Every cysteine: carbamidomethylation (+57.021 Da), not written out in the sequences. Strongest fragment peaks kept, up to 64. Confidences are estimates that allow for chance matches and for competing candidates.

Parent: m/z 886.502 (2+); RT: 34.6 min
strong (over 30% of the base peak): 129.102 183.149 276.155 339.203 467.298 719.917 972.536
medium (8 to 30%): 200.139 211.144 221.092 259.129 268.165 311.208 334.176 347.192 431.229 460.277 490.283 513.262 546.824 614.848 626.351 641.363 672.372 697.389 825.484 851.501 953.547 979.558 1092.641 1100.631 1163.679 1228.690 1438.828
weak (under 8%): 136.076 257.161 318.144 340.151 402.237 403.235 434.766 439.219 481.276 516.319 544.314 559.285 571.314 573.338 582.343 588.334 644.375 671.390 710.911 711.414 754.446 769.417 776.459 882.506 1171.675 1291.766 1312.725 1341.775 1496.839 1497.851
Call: YGIPIGAKPTSVQLAKE (prob. 0.99)
Modified residues: none
Formula: C81H134N20O24
Monoisotopic mass: 1770.9880 Da
Observed mass: 1770.989 Da
Order not shown by the fragments: Y1-G2, P9-V12, K16-E17
Annotated peaks:
m/z 136.076: imm(Y)
m/z 183.149: IP-28 internal
m/z 200.139: AK internal
m/z 211.144: IP internal
m/z 221.092: b2
m/z 257.161: GAK internal
m/z 259.129: y2-17
m/z 268.165: GIP internal
m/z 276.155: y2
m/z 334.176: b3
m/z 339.203: PIGA internal
m/z 347.192: y3
m/z 403.235: a4
m/z 431.229: b4
m/z 460.277: y4
m/z 467.298: PIGAK internal
m/z 516.319: a5
m/z 544.314: b5
m/z 571.314: y5-17
m/z 588.334: y5
m/z 614.848: y12^2+
m/z 626.351: PTSVQL internal
m/z 644.375: a7
m/z 671.390: y13^2+
m/z 672.372: b7
m/z 710.911: y14-18^2+
m/z 711.414: y14-18^2+ isotope
m/z 719.917: y14^2+
m/z 776.459: y15^2+
m/z 972.536: y9
m/z 1100.631: y10
m/z 1171.675: y11
m/z 1228.690: y12
m/z 1312.725: b13
m/z 1341.775: y13
m/z 1438.828: y14
m/z 1496.839: b15
m/z 1497.851: b15 isotope

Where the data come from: How were the ions fragmented? By HCD. The peptides are synthetic standards.